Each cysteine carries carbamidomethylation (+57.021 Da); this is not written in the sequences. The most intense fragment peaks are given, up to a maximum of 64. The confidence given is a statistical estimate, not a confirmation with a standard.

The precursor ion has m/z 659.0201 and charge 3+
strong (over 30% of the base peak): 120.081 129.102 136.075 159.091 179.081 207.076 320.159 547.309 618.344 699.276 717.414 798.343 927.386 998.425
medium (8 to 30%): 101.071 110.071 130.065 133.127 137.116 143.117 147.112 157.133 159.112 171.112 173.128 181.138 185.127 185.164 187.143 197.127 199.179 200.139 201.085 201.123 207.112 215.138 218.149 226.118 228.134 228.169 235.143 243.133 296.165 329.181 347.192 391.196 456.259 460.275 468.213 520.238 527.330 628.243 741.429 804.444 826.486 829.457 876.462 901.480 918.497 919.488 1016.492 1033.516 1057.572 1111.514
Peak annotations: 147.112 = y1 | 218.149 = y2 | 347.192 = y3 | 460.275 = y4 | 547.309 = y5 | 618.344 = y6 | 717.414 = y7 | 804.444 = y8 | 918.497 = y9 | 1033.516 = y10 | 228.169 = b2 | 527.330 = b4 | 829.457 = b7 | 1057.572 = b9 | 129.102 = y1-H2O | 200.139 = y2-H2O | 201.123 = y2-NH3 | 329.181 = y3-H2O | 1016.492 = y10-NH3 | 159.091 = imm W
Plausible peptides:
#1 VKLWSTNLDNSVASIEAK (confidence 0.99)
PTMs: none | Formula: C87H143N23O29 | Theoretical neutral mass: 1974.0422 Da | Mass error: -1.9 ppm | Cleavages seen: 13 of 17 | Protein match: E3 ubiquitin-protein ligase COP1 (COP1, Q8NHY2) | Position in protein: 538-555 | Precursor neutral mass: 1974.038 Da | Residues whose order the peaks leave open: V1-K2, L3-W4, S5-N7

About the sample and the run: The material is from Homo sapiens. Conditions of this sample: extract: whole proteome; method: triplex SILAC (light/medium/heavy), basic reversed-phase fractionation, Q Exactive; silac mix: light lenalidomide 1 uM, medium lenalidomide 10 uM, heavy DMSO; fraction: 14. Protease: trypsin. Peptides were fragmented with HCD.